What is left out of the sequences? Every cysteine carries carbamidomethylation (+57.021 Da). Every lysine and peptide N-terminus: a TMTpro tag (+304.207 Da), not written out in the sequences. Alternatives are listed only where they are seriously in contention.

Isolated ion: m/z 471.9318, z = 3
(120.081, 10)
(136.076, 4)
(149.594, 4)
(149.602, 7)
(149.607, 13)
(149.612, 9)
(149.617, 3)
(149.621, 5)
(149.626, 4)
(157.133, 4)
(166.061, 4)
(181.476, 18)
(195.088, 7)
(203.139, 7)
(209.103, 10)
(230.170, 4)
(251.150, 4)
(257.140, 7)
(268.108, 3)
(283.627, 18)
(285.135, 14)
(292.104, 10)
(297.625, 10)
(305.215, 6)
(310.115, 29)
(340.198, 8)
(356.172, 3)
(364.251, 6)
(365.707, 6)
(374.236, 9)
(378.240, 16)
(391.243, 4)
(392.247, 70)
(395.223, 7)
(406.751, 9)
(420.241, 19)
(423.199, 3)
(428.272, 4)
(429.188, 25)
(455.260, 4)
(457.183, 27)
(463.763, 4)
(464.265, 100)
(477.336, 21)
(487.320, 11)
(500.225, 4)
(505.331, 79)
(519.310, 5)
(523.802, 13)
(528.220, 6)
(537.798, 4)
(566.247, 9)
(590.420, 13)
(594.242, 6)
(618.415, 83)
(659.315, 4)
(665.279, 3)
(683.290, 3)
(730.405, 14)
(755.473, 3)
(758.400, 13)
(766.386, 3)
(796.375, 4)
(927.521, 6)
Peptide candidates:
* SLLHGDFHAL (confident)
Precursor error: -0.1 ppm
Explained intensity: 67%
From protein: Amino acid transporter heavy chain SLC3A2 (Slc3a2, P10852)
Species: Mus musculus
Order taken from the database: A9-L10
What each peak is:
203.139	y(2)+
340.198	y(3)+
659.315	y(6)+
796.375	y(7)+
392.247	b(1)+
505.331	b(2)+
618.415	b(3)+
755.473	b(4)+
378.240	b(4)++
406.751	b(5)++
927.521	b(6)+
464.265	b(6)++
537.798	b(7)++
487.320	b(2)-H2O+
455.260	b(6)-H2O++
364.251	a(1)+
477.336	a(2)+
590.420	a(3)+
195.088	internal HG
209.103	internal HA
251.150	internal LH
257.140	internal FH-CO
285.135	internal FH
310.115	internal HGD
356.172	internal FHA
423.199	internal LHGD
457.183	internal HGDF
120.081	immonium F
305.215	tag ion

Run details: The study covers Homo sapiens and Mus musculus. Conditions of this sample: run type: fraction series; material: hippocampus; tmt channels: wild type and Crbn knockout mice (4 each); fraction: 14. Digestion was done with trypsin. Mass spectrometer: Orbitrap Eclipse. Fragmentation method: HCD.